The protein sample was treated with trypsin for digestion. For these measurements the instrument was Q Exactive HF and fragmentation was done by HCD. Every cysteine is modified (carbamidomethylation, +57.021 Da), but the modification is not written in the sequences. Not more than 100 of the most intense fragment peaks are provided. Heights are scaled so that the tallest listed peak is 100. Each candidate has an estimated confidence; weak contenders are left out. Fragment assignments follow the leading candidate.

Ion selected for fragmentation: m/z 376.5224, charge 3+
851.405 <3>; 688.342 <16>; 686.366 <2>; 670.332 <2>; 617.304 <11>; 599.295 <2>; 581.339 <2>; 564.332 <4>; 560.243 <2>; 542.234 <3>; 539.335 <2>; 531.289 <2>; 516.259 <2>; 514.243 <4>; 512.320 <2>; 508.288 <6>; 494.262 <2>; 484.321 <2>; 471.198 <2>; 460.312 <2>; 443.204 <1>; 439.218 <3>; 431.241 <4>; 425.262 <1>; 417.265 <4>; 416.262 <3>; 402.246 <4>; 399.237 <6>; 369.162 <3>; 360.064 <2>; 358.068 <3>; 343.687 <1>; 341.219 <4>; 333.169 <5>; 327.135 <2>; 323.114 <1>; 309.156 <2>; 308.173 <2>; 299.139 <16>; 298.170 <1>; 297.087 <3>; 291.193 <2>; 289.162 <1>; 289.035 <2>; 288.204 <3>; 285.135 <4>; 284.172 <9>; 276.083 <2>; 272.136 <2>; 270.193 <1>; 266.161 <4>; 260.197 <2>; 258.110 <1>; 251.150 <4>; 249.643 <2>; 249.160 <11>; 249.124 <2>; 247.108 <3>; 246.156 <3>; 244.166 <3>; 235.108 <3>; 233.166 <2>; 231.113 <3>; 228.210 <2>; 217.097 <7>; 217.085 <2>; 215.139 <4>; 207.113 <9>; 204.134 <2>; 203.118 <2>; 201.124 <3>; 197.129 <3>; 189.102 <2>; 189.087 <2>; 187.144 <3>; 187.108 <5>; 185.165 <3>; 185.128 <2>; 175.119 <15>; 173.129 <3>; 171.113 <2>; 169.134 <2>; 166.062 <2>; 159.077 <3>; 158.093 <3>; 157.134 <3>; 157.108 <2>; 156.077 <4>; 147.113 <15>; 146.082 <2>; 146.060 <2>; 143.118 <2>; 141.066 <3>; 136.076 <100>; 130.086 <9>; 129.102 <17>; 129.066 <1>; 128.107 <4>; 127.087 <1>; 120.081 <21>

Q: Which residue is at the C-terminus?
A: Residue: lysine (K).

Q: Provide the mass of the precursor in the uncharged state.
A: First m/z − 1.00728, then × 3: 1126.545 Da.

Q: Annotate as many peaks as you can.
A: 136.076 (imm Y), 120.081 (imm F), 129.102 (y1-H2O+), 688.342 (y6+), 299.139 (int. YY-CO), 147.113 (y1+), 617.304 (y5+), 249.160 (a2+), 130.086 (y1-NH3+), 207.113 (int. YA-CO), 284.172 (y2+), 266.161 (y2-H2O+), 285.135 (int. FH), 431.241 (y3+), 851.405 (y7+), 235.108 (int. YA), 471.198 (int. GEFH), 327.135 (int. YY), 599.295 (y5-H2O+), 670.332 (y6-H2O+), 309.156 (y5++), 258.110 (int. AGE), 129.066 (int. AG)

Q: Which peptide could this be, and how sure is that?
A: LYYAGEFHK
Estimated confidence: 0.99